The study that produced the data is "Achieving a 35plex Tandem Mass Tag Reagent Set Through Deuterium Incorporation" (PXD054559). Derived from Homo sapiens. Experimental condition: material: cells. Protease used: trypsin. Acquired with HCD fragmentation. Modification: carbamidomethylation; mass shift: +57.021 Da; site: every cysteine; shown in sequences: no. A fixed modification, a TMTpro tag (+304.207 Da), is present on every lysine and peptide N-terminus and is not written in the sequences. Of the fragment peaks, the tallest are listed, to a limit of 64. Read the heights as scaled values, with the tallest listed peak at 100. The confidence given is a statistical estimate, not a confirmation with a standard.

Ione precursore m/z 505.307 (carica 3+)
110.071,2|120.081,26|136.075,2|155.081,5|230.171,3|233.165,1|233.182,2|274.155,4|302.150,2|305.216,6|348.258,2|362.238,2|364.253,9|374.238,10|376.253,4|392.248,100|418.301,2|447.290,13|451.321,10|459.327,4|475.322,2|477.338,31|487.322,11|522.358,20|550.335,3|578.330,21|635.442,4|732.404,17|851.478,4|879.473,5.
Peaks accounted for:
y1 +K: 451.321
y2 +A: 522.358
y3 +I: 635.442
b1 +A: 376.253
b2 +A: 447.290
b3 +M: 578.330
b5 +PG: 732.404
b6 +F: 879.473
a1: 348.258
a3: 550.335
a6: 851.478
internal PGF: 302.150
F immonium: 120.081
cleaved tag: 305.216
Potential peptides: {"AAMPGFIAK": "secure"}
Elemental formula: C58[13C]14H118N12[15N]4O16S
Theoretical neutral mass: 1512.8984 Da
Share of listed intensity explained: 42%
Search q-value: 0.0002
Protein: DNA polymerase kappa (POLK, Q9UBT6)
Position in protein: 150-158
Organism: Homo sapiens
Order not fixed by the main ion series: P4-G5